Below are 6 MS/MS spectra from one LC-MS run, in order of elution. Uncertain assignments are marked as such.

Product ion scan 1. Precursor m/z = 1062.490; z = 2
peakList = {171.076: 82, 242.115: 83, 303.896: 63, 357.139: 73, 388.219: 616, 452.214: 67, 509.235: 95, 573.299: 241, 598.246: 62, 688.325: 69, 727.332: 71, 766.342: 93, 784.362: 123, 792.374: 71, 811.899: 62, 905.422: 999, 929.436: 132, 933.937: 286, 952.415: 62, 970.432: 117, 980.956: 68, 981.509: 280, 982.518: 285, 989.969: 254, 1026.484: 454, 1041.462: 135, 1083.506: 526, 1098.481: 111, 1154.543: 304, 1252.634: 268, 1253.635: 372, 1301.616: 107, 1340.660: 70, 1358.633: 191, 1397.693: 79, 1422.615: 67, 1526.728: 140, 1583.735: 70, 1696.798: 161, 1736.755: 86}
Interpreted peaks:
y4: 388.219
y6: 573.299
y7: 688.325
y10: 929.436
y11: 1026.484
y12: 1083.506
y13: 1154.543
y14: 1301.616
y15: 1358.633
y17: 1526.728
y18: 1583.735
y18++: 792.374
y19: 1696.798
y20++: 905.422
y21++: 933.937
b7: 598.246
b9: 766.342
b11: 970.432
b12: 1041.462
b13: 1098.481
b20: 1736.755
b11-H2O: 952.415
internal GP[Oxidation]: 171.076
internal QP[Oxidation]: 242.115
internal P[Oxidation]GAD: 357.139
internal P[Oxidation]P[Oxidation]GPA: 452.214
internal P[Oxidation]P[Oxidation]GPAG: 509.235
Suggested sequence: GEAGP[Oxidation]P[Oxidation]GPAGFAGPP[Oxidation]GADGQP[Oxidation]GAK [0.75]

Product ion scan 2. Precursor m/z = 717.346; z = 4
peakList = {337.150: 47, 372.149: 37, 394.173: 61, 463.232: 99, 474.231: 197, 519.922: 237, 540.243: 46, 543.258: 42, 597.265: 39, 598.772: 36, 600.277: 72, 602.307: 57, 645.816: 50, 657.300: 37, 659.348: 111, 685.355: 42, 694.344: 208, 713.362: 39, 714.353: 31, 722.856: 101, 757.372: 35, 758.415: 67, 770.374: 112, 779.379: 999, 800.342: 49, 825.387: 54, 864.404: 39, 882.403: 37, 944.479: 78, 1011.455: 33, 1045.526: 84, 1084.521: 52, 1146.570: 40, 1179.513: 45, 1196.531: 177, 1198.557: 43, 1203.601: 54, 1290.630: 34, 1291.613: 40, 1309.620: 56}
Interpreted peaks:
y4: 474.231
y6: 659.348
y7: 758.415
y9: 944.479
y10: 1045.526
y11: 1146.570
y12: 1203.601
y12++: 602.307
y13: 1290.630
y13++: 645.816
y14++: 694.344
y14+++: 463.232
y15++: 722.856
y16++: 779.379
y16+++: 519.922
y23+++: 757.372
b4: 372.149
b6: 540.243
b7: 597.265
b11: 1011.455
b13: 1196.531
b14: 1309.620
y16-H2O++: 770.374
b13-NH3: 1179.513
b14-H2O: 1291.613
internal PP[Oxidation]GFQ: 543.258
internal PP[Oxidation]GFQG: 600.277
Suggested sequence: GEQGPAGPP[Oxidation]GFQGLP[Oxidation]GPSGTTGEVGKP[Oxidation]GER [0.65]

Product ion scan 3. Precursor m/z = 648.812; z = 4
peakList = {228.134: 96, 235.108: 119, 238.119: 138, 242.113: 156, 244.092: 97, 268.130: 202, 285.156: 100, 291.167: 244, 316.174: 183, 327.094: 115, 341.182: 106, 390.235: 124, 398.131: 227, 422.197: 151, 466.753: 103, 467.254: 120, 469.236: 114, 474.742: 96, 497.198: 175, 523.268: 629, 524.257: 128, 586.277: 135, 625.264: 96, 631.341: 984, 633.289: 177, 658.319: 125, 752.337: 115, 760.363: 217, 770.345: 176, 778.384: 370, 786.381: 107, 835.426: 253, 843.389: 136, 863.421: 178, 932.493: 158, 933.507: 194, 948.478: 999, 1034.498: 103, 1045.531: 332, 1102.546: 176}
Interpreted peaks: -
Suggested sequence: no reliable match

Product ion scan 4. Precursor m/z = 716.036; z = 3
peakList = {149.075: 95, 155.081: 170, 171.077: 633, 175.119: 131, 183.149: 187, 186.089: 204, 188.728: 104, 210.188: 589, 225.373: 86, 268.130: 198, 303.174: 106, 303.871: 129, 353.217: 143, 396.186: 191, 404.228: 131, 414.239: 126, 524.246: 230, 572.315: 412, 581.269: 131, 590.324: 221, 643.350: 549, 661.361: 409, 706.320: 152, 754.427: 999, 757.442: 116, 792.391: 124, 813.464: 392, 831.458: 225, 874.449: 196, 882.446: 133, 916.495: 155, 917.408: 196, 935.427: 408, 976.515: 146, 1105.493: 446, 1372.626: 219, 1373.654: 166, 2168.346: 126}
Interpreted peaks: -
Suggested sequence: no reliable match

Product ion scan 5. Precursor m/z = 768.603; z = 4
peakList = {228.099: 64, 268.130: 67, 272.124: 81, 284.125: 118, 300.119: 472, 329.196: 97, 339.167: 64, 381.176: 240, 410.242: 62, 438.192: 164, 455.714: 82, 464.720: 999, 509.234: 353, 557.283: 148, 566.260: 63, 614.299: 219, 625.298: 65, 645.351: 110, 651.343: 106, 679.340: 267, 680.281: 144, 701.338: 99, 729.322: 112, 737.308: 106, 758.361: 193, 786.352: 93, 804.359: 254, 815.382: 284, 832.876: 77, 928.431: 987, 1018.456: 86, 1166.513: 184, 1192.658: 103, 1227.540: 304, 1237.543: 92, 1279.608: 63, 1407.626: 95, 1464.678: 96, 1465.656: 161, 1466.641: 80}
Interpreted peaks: -
Suggested sequence: no reliable match

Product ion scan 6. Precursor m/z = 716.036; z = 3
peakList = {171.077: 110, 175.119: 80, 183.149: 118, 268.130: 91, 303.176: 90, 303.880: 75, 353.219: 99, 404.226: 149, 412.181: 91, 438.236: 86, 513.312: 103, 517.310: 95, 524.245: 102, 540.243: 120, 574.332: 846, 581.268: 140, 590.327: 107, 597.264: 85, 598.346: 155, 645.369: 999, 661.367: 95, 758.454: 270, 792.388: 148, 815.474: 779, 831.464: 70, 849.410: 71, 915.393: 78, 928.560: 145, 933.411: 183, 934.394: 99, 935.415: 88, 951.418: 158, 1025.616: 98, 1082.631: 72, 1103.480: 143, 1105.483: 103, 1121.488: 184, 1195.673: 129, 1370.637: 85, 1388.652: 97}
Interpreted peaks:
y1: 175.119
y3: 303.176
y4: 404.226
y5: 517.310
y6: 574.332
y7: 645.369
y8: 758.454
y9: 815.474
y10: 928.560
y11: 1025.616
y11++: 513.312
y12: 1082.631
y13: 1195.673
y13++: 598.346
b2: 171.077
b5: 412.181
b6: 540.243
b7: 597.264
b11: 951.418
b13: 1121.488
b16: 1388.652
y15-H2O++: 661.367
b11-H2O: 933.411
b11-NH3: 934.394
b13-H2O: 1103.480
b16-H2O: 1370.637
internal GPP[Oxidation]: 268.130
internal P[Oxidation]GPLG: 438.236
internal P[Oxidation]GAQGP: 524.245
Suggested sequence: GP[Oxidation]P[Oxidation]GAQGPP[Oxidation]GSP[Oxidation]GPLGIAGLTGAR [0.65]

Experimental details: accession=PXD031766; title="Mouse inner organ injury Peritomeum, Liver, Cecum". Origin (species): Mus musculus. The sample: strain: C57BL/6J; genotype: wild type; material: peritoneum; site: distant wound; treatment: surface matrix labeling with NHS-biotin and distant injury; time: 24 hours post injury; extract: streptavidin pulldown of biotin-labeled matrix. enzyme=trypsin. Fragment spectra were generated by HCD and measured on Q Exactive HF.